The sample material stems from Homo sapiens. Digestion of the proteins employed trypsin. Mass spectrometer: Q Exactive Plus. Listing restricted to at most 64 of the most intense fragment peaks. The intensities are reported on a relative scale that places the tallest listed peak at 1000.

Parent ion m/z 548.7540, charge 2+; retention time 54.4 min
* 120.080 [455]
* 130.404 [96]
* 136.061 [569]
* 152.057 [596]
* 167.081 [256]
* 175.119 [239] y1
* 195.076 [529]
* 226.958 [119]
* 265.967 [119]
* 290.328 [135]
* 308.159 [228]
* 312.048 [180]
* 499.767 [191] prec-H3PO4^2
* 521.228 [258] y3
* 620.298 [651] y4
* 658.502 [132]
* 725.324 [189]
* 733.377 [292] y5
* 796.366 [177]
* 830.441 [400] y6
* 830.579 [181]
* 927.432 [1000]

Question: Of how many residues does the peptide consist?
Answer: The peptide is 8 residues long.

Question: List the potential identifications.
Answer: VS(ph)PLVWC(cam)R
Match confidence: 99%
Close rivals: none close

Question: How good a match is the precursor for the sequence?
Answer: Against the calculated m/z of 548.7541, the error is -0.2 ppm.

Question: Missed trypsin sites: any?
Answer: None present.